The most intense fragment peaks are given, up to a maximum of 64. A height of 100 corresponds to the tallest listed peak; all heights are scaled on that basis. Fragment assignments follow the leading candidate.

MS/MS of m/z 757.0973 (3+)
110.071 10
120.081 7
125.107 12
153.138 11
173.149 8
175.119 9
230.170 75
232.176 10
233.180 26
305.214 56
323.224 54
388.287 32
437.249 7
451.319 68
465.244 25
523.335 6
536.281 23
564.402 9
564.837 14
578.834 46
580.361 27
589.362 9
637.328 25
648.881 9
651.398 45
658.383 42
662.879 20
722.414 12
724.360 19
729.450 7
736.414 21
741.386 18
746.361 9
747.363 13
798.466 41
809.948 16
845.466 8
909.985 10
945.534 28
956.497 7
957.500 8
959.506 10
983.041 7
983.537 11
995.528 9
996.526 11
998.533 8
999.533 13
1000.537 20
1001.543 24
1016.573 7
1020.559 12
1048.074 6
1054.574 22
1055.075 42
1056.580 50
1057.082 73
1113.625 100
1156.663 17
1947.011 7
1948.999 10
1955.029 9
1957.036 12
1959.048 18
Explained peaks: [(120.081, "Imm-F"), (305.214, "cleaved tag"), (437.249, "a1"), (451.319, "y1"), (465.244, "b1"), (536.281, "b2"), (578.834, "b5^2+"), (580.361, "y2"), (637.328, "b3"), (651.398, "y3"), (662.879, "b7^2+"), (724.360, "b4"), (736.414, "b8^2+"), (798.466, "y4"), (809.948, "b9^2+"), (845.466, "b10^2+"), (909.985, "b11^2+"), (945.534, "y5"), (1016.573, "y6"), (1113.625, "y7"), (1156.663, "b5")]
Ranked matches:
1. [TMTpro]-C[Carbamidomethyl]ATSK[TMTpro]PAFFAEK[TMTpro] [99%]
Modifications: a TMTpro tag on the N-terminus, carbamidomethylation on C1, a TMTpro tag on K5 and a TMTpro tag on K12; Theoretical neutral mass: 2268.2758 Da; Error: -2.5 ppm; Cleavages seen: 11 of 11; From protein: Annexin A1 (ANXA1, P04083); Taxon: Homo sapiens; Observed mass: 2268.270 Da

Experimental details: organism=Homo sapiens. Peptides were generated by digestion with trypsin. Data were collected with HCD fragmentation on Orbitrap Exploris 480.